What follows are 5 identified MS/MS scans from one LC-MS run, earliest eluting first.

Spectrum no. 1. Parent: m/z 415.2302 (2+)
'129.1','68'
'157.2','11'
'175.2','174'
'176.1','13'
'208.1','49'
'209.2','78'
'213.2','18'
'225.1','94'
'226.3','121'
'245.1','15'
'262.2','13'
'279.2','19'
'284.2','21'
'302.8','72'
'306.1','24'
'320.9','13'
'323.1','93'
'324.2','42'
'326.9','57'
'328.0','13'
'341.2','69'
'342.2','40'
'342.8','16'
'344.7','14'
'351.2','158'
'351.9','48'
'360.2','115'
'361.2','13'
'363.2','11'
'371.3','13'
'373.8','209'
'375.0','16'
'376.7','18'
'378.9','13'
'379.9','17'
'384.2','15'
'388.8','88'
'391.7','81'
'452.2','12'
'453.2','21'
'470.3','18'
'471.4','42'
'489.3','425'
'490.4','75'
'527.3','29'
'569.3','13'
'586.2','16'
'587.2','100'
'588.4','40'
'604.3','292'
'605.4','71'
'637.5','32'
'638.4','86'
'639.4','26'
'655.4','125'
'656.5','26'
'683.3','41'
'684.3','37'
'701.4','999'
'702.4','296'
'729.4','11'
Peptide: KPDEGKR (99%)
Calculated monoisotopic mass: 828.4454 Da
Precursor error: +0.6 ppm
What each peak is: 175.2 = y1; 208.1 = b2-H2O; 209.2 = b2-NH3; 226.3 = b2; 302.8 = y5²⁺; 323.1 = b3-H2O; 341.2 = b3; 351.2 = y6²⁺; 360.2 = y3; 361.2 = y3 iso1; 453.2 = b4-NH3; 471.4 = y4-H2O; 489.3 = y4; 490.4 = y4 iso1; 527.3 = b5; 587.2 = y5-NH3; 588.4 = y5-NH3 iso1; 604.3 = y5; 605.4 = y5 iso1; 637.5 = b6-H2O; 638.4 = b6-NH3; 639.4 = b6-NH3 iso1; 655.4 = b6; 656.5 = b6 iso1; 683.3 = y6-H2O; 701.4 = y6; 702.4 = y6 iso1

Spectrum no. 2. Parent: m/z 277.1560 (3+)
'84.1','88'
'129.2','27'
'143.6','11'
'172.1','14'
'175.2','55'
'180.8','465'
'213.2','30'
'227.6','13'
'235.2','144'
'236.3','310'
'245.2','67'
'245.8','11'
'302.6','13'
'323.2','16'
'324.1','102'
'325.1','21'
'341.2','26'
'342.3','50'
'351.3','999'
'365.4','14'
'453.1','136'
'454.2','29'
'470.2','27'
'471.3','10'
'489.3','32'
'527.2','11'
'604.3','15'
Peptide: KPDEGKR (99%)
Calculated monoisotopic mass: 828.4454 Da
Precursor error: +1.0 ppm
What each peak is: 175.2 = y1; 180.8 = y3²⁺; 245.2 = y4²⁺; 324.1 = b3-NH3; 341.2 = b3; 351.3 = y6²⁺; 453.1 = b4-NH3; 454.2 = b4-NH3 iso1; 470.2 = b4; 489.3 = y4; 604.3 = y5

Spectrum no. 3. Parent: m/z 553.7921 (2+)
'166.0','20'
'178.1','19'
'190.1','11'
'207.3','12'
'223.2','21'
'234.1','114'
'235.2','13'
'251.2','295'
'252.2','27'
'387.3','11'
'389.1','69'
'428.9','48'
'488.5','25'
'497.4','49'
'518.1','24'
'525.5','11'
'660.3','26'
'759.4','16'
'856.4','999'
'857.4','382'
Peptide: IHPVC(cam)LPDR (99%)
Calculated monoisotopic mass: 1105.5702 Da
Precursor error: -0.5 ppm
What each peak is: 223.2 = a2; 234.1 = b2-NH3; 251.2 = b2; 387.3 = y3; 428.9 = y7²⁺; 488.5 = y8-H2O²⁺; 497.4 = y8²⁺; 660.3 = y5; 856.4 = y7; 857.4 = y7 iso1

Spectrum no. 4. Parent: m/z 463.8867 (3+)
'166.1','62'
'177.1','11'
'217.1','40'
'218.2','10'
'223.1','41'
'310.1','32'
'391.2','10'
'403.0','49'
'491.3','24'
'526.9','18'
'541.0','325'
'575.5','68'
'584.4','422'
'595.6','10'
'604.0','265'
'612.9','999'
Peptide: KPDVSHGEMVSGF (90%)
Calculated monoisotopic mass: 1388.6395 Da
Precursor error: -0.8 ppm
What each peak is: 166.1 = y1; 223.1 = y2; 310.1 = y3; 491.3 = b9²⁺; 541.0 = b10²⁺; 584.4 = b11²⁺; 604.0 = b12-H2O²⁺; 612.9 = b12²⁺

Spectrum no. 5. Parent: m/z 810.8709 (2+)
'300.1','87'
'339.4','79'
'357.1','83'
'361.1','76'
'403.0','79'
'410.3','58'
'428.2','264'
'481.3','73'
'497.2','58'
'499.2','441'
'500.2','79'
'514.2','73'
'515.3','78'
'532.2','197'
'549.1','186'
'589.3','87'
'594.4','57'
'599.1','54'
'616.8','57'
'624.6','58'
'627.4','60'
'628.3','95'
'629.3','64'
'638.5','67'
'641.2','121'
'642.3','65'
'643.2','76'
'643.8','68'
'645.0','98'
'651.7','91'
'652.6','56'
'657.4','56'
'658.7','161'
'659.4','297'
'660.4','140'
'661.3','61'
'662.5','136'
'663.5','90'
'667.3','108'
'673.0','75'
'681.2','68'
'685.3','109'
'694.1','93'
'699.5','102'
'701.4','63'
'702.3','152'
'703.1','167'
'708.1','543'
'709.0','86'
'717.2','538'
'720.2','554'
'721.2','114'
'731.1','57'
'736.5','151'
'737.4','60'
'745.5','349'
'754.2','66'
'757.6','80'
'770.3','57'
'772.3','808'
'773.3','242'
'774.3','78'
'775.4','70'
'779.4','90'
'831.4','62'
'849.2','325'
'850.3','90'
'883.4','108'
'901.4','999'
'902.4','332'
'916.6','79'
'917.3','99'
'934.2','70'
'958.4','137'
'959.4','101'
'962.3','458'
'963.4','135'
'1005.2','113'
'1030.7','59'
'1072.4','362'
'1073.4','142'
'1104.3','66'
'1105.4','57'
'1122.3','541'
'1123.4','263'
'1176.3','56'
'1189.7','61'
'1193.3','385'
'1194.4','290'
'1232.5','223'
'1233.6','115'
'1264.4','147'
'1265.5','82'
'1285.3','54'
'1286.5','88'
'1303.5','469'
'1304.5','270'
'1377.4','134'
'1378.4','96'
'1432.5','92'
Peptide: DKLAAC(cam)LEGNC(cam)AEGL (99%)
Calculated monoisotopic mass: 1619.7283 Da
Precursor error: -0.7 ppm
What each peak is: 300.1 = y3-H2O; 357.1 = b3; 410.3 = b4-H2O; 428.2 = b4; 481.3 = b5-H2O; 499.2 = b5; 500.2 = b5 iso1; 549.1 = y5; 641.2 = b6-H2O; 720.2 = y7; 721.2 = y7 iso1; 745.5 = b14²⁺; 772.3 = b7; 773.3 = b7 iso1; 831.4 = y8-H2O; 849.2 = y8; 850.3 = y8 iso1; 883.4 = b8-H2O; 901.4 = b8; 902.4 = b8 iso1; 958.4 = b9; 959.4 = b9 iso1; 962.3 = y9; 963.4 = y9 iso1; 1072.4 = b10; 1073.4 = b10 iso1; 1104.3 = y10-H2O; 1122.3 = y10; 1123.4 = y10 iso1; 1193.3 = y11; 1194.4 = y11 iso1; 1232.5 = b11; 1233.6 = b11 iso1; 1264.4 = y12; 1265.5 = y12 iso1; 1286.5 = b12-NH3; 1303.5 = b12; 1304.5 = b12 iso1; 1377.4 = y13; 1378.4 = y13 iso1; 1432.5 = b13

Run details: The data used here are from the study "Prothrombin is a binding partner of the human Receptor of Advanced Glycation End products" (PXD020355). The sample material stems from Homo sapiens. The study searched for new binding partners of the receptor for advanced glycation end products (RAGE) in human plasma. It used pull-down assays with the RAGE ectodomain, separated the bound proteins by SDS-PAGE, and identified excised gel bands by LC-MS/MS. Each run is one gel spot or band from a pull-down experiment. Sample conditions: material: plasma; extract: pull-down eluate, SDS-PAGE gel band, trypsin and chymotrypsin in-gel digest; fraction: gel spot 63. The protease used was trypsin. Instrument used: LTQ Orbitrap. Fragmentation used: CID. Low-resolution MS/MS; allow 0.5 m/z on fragment masses.